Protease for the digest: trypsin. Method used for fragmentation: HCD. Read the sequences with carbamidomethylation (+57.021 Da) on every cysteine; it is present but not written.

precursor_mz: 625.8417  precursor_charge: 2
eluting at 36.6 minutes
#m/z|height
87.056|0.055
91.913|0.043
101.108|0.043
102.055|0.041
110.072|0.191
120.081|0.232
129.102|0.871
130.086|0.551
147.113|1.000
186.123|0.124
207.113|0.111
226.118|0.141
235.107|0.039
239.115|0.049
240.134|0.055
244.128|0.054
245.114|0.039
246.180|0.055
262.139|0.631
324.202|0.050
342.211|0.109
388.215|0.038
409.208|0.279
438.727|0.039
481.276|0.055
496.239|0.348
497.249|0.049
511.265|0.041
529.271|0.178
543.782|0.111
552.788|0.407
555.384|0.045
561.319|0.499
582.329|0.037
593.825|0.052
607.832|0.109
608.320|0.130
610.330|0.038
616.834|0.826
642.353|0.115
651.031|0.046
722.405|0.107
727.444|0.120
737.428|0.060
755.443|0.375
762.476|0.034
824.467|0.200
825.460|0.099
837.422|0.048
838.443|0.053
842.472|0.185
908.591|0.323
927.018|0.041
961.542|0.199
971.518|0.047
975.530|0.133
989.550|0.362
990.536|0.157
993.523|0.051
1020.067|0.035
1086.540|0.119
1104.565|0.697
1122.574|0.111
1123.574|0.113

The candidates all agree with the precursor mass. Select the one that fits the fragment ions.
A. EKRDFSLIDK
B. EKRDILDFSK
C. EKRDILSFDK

C fits best. Per candidate, the matched b and y ions number 11 for A, 11 for B and 15 for C.

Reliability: 99%
Peak identities:
  147.113 y1
  262.139 y2
  409.208 y3
  496.239 y4
  722.405 y6
  837.422 y7
  993.523 y8
  561.319 y9++
  529.271 b4
  642.353 b5
  755.443 b6
  842.472 b7
  989.550 b8
  1104.565 b9
  552.788 b9++
  129.102 y1-H2O
  130.086 y1-NH3
  244.128 y2-H2O
  245.114 y2-NH3
  975.530 y8-H2O
  240.134 b2-H2O
  511.265 b4-H2O
  737.428 b6-H2O
  824.467 b7-H2O
  971.518 b8-H2O
  1086.540 b9-H2O
  543.782 b9-H2O++
  102.055 a1
  727.444 a6
  961.542 a8
  616.834 p-H2O++
  207.113 internal SF-CO
  235.107 internal SF
  101.108 imm(K)
  120.081 imm(F)